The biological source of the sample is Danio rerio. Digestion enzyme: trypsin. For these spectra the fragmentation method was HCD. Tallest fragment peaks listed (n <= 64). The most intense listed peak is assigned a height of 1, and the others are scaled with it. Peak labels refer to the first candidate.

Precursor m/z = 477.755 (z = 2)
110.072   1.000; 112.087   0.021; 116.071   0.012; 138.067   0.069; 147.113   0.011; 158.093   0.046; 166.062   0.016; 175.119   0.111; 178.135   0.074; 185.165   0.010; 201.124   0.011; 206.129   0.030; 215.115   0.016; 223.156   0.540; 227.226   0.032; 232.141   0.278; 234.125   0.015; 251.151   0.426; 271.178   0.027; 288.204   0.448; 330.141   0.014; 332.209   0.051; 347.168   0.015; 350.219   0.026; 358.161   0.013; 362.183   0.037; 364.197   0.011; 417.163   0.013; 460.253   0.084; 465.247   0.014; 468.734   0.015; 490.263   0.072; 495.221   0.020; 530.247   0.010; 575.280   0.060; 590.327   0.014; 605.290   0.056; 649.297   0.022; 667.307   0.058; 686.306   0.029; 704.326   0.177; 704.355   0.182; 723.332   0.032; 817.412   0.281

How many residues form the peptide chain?
Length: 8 residues.

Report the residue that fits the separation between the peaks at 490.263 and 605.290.
Gap: 115.027 | Match: aspartate (D) | Residue mass: 115.027

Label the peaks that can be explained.
y1 +R = 175.119, y2 +I = 288.204, y4 +SD = 490.263, y5 +D = 605.290, y6 +V = 704.355, b2 +HL = 251.151, b3 +V = 350.219, b4 +D = 465.247, b6 +SD = 667.307, y1-NH3 = 158.093, y2-NH3 = 271.178, b3-H2O = 332.209, b6-H2O = 649.297, a2 = 223.156, int VDSD = 417.163, imm H = 110.072, imm R-NH3 = 112.087

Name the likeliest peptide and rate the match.
HLVDSDIR (confidence 0.99)

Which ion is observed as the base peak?
That's imm H at m/z 110.072, in other words the immonium ion of histidine.